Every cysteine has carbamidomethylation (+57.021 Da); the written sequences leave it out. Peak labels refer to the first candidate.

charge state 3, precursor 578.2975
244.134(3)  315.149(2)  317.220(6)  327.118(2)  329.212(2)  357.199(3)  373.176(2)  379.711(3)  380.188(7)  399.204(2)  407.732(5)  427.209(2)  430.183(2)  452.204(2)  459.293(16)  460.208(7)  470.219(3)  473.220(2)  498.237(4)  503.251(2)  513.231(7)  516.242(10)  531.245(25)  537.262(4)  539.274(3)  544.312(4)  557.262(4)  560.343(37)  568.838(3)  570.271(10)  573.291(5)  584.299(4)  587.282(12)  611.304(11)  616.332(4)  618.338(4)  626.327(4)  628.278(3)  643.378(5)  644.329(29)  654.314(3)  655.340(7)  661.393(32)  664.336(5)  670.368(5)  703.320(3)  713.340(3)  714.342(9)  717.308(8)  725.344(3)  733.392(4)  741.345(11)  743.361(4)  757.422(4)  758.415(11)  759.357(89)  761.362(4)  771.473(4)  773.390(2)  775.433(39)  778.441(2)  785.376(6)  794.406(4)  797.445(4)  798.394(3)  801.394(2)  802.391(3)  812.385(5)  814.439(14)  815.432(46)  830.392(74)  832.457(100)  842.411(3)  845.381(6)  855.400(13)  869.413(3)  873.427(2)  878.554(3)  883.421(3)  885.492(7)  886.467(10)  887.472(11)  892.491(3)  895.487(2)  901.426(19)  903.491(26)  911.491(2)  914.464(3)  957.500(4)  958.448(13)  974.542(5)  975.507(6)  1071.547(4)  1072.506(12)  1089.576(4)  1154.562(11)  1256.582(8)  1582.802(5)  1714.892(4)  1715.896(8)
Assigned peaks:
832.457	y9
759.357	b7
830.392	b8
815.432	y9-NH3
775.433	y8
560.343	y6
661.393	y7
644.329	b6
903.491	y10
531.245	b5
901.426	b9
459.293	y5
814.439	y9-H2O
958.448	b10
587.282	b12++
1072.506	b11
758.415	y8-NH3
887.472	y10-NH3 isotope
741.345	b7-H2O
886.467	y10-NH3
1256.582	b13-H2O
380.188	b7++
885.492	y10-H2O
513.231	b5-H2O
460.208	b4
785.376	b17-NH3++
317.220	y3
812.385	b8-H2O
643.378	y7-H2O
407.732	y9-H2O++
974.542	y11
757.422	y8-H2O
626.327	b6-H2O
616.332	a6
1089.576	y12
957.500	y11-NH3
1071.547	y12-H2O
883.421	b9-H2O
244.134	b2
379.711	y8-NH3++
503.251	a5
Peptide: DKTDALDAAGNTTAAIGK
Confidence in the match: confident
Mods: none
Chemical formula: C71H121N21O29
Mass error: +3.9 ppm
Share of listed intensity explained: 74%
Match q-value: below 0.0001
Observed mass: 1731.871 Da

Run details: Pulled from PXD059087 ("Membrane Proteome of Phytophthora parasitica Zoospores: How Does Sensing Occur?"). Species: Phytophthora nicotianae. Proteins were digested with trypsin. The measurements were made on timsTOF Pro.